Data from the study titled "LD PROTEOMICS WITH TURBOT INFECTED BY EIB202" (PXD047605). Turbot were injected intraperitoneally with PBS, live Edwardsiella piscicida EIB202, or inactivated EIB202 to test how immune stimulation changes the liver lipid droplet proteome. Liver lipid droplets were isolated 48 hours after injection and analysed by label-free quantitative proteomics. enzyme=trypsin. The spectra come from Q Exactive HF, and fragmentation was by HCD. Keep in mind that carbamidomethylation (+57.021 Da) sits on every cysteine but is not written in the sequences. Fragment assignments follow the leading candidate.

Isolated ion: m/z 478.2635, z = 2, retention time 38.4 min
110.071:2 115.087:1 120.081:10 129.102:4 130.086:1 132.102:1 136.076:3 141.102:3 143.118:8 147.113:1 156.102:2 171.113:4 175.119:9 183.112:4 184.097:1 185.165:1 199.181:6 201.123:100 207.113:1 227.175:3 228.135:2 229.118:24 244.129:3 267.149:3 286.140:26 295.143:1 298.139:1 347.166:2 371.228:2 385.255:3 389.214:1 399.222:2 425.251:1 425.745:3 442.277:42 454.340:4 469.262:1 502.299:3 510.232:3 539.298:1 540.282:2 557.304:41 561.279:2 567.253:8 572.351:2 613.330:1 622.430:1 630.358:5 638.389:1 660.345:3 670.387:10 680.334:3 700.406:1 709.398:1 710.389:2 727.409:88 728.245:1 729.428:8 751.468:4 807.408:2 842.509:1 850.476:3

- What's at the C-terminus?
  R, arginine.

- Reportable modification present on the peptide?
  Yes. Modification list: deamidation on N5.

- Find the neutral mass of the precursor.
  The neutral mass is 954.512 Da, from (m/z − 1.00728) × 2.

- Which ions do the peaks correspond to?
  175.119 is y1 +R; 385.255 is y3 +PL; 442.277 is y4 +G; 557.304 is y5 +N(+0.98); 670.387 is y6 +L; 727.409 is y7 +G; 229.118 is b2 +DL; 286.140 is b3 +G; 399.222 is b4 +L; 425.251 is y4-NH3; 540.282 is y5-NH3; 710.389 is y7-NH3; 201.123 is a2; 371.228 is a4; 469.262 is precursor-H2O++; 143.118 is internal-LG-CO; 171.113 is internal-LG

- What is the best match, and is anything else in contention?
  DLGLN(+0.98)GPLR
ID confidence: 99%
Next best: none found

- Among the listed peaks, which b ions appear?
  b2, b3 and b4.